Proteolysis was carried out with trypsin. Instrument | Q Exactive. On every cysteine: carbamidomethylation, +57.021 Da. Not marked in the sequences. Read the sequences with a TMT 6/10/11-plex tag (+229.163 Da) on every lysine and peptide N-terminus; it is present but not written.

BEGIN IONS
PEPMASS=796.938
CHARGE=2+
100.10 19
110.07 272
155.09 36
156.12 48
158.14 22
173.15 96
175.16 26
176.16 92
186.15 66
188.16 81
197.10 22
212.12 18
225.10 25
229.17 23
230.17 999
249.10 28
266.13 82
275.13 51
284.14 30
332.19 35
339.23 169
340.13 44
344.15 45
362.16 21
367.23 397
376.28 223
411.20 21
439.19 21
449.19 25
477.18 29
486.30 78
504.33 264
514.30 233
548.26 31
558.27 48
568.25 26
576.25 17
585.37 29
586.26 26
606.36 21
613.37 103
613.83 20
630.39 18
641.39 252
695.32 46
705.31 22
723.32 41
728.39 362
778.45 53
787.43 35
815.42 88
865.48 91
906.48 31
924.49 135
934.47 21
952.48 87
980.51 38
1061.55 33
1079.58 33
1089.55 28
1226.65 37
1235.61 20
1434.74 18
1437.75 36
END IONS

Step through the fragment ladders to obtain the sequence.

Precursor neutral mass is 1591.861 Da (m/z 796.938, charge state 2+).

y ions read from the C-terminal end; the starting point is water plus a proton (19.018):
y1 376.28: +357.26 = K(+229.16)
y2 504.33: +128.05 = Q
y3 641.39: +137.06 = H
y4 778.45: +137.06 = H
y5 865.48: +87.03 = S
y6 980.51: +115.03 = D
y7 1079.58: +99.07 = V
y8 1226.65: +147.07 = F
From the final y ion to the whole peptide (MH+): 366.22 = H with the terminal +229.16

The b ladder begins at 1.007 (a proton) and is read from the N-terminus:
b1 367.23: +366.22 = H with the terminal +229.16
b2 514.30: +147.07 = F
b3 613.37: +99.07 = V
b4 728.39: +115.02 = D
b5 815.42: +87.03 = S
b6 952.48: +137.06 = H
b7 1089.55: +137.07 = H
Whole peptide (MH+, less water) minus the last b ion: 485.31 = a gap, perhaps K(+229.16) + Q

The matching sequence is HFVDSHHQK, which has a calculated mass of 1591.863 Da.

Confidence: very high
Ion assignments: 230.17 whole tag, 367.23 b1, 728.39 b4, 110.07 Imm-H, 504.33 y2, 641.39 y3, 514.30 b2, 376.28 y1, 339.23 a1, 924.49 a6, 613.37 b3, 865.48 y5, 815.42 b5, 952.48 b6, 266.13 HQ internal, 486.30 a2, 778.45 y4, 275.13 HH internal, 344.15 SHH-H2O internal, 340.13 DSH internal, 980.51 y6, 1226.65 y8, 787.43 a5, 1079.58 y7, 1061.55 a7, 477.18 DSHH internal, 585.37 a3, 1089.55 b7, 225.10 SH internal, 197.10 SH-CO internal, 934.47 b6-H2O, 439.19 VDSH internal, 362.16 SHH internal, 613.83 y8²⁺